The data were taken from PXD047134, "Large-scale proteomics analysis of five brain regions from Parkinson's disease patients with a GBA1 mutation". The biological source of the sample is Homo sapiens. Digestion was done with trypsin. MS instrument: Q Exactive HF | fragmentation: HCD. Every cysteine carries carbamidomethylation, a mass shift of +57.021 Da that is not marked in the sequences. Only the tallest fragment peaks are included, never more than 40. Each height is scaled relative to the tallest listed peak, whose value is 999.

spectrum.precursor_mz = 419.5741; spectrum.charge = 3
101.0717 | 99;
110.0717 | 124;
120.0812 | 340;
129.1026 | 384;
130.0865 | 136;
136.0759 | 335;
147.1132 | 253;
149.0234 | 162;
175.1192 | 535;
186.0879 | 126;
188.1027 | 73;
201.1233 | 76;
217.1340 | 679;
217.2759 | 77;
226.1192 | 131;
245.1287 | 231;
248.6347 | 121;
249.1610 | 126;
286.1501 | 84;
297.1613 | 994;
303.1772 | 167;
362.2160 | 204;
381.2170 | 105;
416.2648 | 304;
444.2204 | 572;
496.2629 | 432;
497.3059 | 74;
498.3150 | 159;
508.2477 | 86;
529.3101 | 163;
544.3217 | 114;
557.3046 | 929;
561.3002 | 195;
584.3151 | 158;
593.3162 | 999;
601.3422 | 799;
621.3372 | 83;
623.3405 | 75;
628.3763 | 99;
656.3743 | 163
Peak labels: y1 at 175.1192 | y2 at 303.1772 | y3 at 416.2648 | y4 at 544.3217 | y5 at 601.3422 | b4 at 444.2204 | b5 at 557.3046 | b6 at 656.3743 | y2-NH3 at 286.1501 | y5-NH3 at 584.3151 | a5 at 529.3101 | a6 at 628.3763 | internal GQ at 186.0879 | imm. Q at 101.0717
Top hit: SRAELVGQLQR
How sure: 99%
Theoretical neutral mass: 1255.6997 Da
Error: +0.6 ppm
Precursor neutral mass: 1255.700 Da
Stretches of unproven order: S1-E4